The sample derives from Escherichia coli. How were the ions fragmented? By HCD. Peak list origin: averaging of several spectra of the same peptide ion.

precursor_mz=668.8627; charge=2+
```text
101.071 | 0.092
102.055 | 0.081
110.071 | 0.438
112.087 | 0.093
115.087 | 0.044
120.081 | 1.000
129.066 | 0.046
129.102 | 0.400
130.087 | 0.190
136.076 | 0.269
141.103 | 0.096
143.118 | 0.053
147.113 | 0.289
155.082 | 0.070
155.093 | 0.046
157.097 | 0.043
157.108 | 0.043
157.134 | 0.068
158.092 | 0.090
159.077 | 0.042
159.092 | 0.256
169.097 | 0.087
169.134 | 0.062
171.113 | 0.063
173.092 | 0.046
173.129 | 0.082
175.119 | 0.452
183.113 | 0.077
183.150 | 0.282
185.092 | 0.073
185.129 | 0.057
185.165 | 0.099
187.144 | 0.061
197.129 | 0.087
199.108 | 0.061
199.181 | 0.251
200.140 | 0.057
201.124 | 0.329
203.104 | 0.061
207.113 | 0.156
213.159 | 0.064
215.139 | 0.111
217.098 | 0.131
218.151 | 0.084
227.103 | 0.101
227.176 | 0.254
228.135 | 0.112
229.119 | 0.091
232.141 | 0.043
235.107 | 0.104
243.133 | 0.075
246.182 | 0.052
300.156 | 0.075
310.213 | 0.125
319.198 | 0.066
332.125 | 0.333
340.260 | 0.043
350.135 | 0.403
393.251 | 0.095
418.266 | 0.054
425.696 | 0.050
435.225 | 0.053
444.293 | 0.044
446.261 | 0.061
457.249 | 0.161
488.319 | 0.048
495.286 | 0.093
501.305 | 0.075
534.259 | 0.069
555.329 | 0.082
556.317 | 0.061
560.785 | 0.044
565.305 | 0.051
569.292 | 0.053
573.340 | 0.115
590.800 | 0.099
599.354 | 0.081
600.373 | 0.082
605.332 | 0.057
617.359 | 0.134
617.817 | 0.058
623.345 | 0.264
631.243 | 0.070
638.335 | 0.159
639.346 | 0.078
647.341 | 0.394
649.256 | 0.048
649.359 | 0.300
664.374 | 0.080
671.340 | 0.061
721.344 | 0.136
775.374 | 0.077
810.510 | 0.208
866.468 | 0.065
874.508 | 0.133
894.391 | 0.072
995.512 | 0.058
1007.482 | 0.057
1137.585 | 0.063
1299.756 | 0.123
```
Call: FSDIPIVM[+15.9949]VTAK
Assignment confidence: 99%
PTMs: oxidation on M8 | Chemical formula: C61H101N13O18S | From protein: Transcriptional regulatory protein BaeR (baeR, P69228) | Residues the ladder does not order: F1-S2, P5-I6
Peak assignments:
y1 +K 147.113
y2 +A 218.151
y3 +T 319.198
y4 +V 418.266
y5 +M[+15.9949] 565.305
y6 +V 664.374
y8 +PI 874.508
b2 +FS 235.107
b3 +D 350.135
y1-H2O 129.102
y1-NH3 130.087
y2-H2O 200.140
y2-NH3 201.124
y5-CH4SO 501.305
y6-CH4SO 600.373
y6-NH3 647.341
y8-CH4SO 810.510
b2-H2O 217.098
b3-H2O 332.125
a2 207.113
int PIV 310.213
int PIVM[+15.9949] 457.249
int PIVM[+15.9949]V 556.317
imm(F) 120.081